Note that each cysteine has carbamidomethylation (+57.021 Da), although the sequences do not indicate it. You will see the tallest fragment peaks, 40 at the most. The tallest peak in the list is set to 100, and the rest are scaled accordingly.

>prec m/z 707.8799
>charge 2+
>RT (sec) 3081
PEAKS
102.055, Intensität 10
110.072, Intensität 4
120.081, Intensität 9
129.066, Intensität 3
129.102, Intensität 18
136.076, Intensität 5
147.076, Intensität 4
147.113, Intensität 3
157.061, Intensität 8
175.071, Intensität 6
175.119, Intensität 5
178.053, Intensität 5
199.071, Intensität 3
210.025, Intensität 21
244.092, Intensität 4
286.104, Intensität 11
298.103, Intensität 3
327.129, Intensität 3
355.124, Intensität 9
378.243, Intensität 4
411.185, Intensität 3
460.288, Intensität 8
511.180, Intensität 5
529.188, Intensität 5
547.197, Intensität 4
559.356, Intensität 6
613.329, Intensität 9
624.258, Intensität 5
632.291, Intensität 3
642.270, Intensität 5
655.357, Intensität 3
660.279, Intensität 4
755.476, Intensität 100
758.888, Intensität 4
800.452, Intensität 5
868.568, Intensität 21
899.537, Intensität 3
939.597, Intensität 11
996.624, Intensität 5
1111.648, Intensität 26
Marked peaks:
755.476	y7
1111.648	y11
868.568	y8
939.597	y9
286.104	b3-H2O
102.055	imm(E)
460.288	y4
157.061	b2-H2O
175.071	b2
559.356	y5
642.270	b7-H2O
529.188	b6-H2O
996.624	y10
175.119	y1
147.076	a2
244.092	int. N(deam)GA
378.243	y7(2+)
547.197	b6
660.279	b7
655.357	y13-H2O(2+)
129.066	int. GA
632.291	a7
Best candidate: SSEN(deam)GALPVVSVVR [very high]
Chemical formula: C60H103N17O22
Precursor error: -0.8 ppm
Matched intensity: 69%
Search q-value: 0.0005
Taxon: Homo sapiens
Residues the ladder does not order: P8-V9, S11-V13

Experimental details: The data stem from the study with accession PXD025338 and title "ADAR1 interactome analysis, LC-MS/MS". The sample comes from Homo sapiens. The proteins were cleaved with trypsin. For these measurements the instrument was Q Exactive and fragmentation was done by HCD.